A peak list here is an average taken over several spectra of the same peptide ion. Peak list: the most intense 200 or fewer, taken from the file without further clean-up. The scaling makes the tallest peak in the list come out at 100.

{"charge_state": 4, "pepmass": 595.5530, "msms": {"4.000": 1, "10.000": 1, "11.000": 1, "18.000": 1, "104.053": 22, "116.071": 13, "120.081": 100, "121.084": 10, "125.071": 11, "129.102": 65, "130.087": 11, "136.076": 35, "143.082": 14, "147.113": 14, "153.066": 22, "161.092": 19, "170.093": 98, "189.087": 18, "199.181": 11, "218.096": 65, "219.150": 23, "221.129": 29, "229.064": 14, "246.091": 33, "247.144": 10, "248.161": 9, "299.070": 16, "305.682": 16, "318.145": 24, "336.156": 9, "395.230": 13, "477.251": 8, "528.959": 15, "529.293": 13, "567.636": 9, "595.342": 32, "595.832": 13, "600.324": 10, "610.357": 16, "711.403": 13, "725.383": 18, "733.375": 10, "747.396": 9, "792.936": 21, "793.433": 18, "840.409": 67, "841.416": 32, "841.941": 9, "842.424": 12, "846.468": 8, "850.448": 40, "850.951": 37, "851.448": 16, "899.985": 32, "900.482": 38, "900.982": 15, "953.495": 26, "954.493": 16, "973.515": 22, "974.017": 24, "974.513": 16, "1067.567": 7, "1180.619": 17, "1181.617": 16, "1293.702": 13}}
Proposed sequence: NMSTFVDYKINLIDDSKFTK (firm, 99%)
Chemical formula: C107H167N25O34S; Monoisotopic mass: 2378.1828 Da; Share of listed intensity explained: 80%; Backbone bonds with an ion: 15 of 19; Order taken from the database: N1-M2, S3-T4, N11-L12, S16-K17
Annotated peaks:
Imm-M: 104.053
y2-NH3^2+: 116.071
Imm-F: 120.081
Imm-F 13C: 121.084
y1-H2O: 129.102
y1-NH3: 130.087
Imm-Y: 136.076
y1: 147.113
int(ST-CO): 161.092
int(ST): 189.087
a2: 218.096
int(FV-CO): 219.150
b2-NH3: 229.064
b2: 246.091
int(FV): 247.144
y2: 248.161
y5^2+: 305.682
int(STF-H2O): 318.145
int(STF): 336.156
y3: 395.230
y8^2+: 477.251
y13^3+: 528.959
y13^3+ 13C: 529.293
y15^3+: 600.324
y5: 610.357
y12^2+: 711.403
y6: 725.383
y13^2+: 792.936
y13^2+ 13C: 793.433
y7: 840.409
y7 13C: 841.416
y14-NH3^2+: 841.941
y7 13C2: 842.424
y14^2+: 850.448
y14^2+ 13C: 850.951
y14^2+ 13C2: 851.448
y15^2+: 899.985
y15^2+ 13C: 900.482
y15^2+ 13C2: 900.982
y8: 953.495
y8 13C: 954.493
y16^2+: 973.515
y16^2+ 13C: 974.017
y16^2+ 13C2: 974.513
y18^2+: 1067.567
y10: 1180.619
y10 13C: 1181.617
y11: 1293.702

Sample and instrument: The analysed material came from Escherichia coli. Ions fragmented via HCD.